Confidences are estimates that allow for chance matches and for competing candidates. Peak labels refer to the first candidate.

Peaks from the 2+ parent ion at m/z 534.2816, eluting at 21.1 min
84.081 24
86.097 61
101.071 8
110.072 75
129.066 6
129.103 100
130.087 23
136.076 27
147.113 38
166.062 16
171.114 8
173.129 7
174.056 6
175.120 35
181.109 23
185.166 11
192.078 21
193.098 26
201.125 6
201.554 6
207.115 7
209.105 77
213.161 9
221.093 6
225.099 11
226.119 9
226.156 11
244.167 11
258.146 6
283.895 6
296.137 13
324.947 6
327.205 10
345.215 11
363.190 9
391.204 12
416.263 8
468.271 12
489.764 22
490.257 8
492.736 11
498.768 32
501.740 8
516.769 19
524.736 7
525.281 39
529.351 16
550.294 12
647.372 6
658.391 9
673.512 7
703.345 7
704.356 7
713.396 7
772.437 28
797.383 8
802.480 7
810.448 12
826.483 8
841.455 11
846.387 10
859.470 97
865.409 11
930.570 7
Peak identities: 86.097 [imm(L/I)], 101.071 [imm(Q)], 110.072 [imm(H)], 175.120 [y1], 181.109 [a2], 209.105 [b2], 225.099 [internal-HS], 296.137 [b3], 416.263 [y3], 489.764 [y8-18^2], 490.257 [y8-17^2], 498.768 [y8^2], 525.281 [precursor-18^2], 529.351 [y4], 658.391 [y5], 772.437 [y6], 841.455 [y7-18], 859.470 [y7]
Hits:
1. AHSNEILQR, 0.99
Modifications: none | Elemental formula: C44H74N16O15 | Monoisotopic mass: 1066.5520 Da | Share of listed intensity explained: 49% | Observed mass: 1066.549 Da

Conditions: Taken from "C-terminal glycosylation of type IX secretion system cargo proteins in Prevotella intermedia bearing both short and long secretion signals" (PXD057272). The sample is from Prevotella intermedia ATCC 25611 = DSM 20706. Conditions of this sample: strain: ATCC 25611; medium: brain-heart infusion and tryptic soy broth with hemin, vitamin K and cysteine; time: 24 h growth. The protease here was trypsin. Instrument | Orbitrap Fusion Lumos.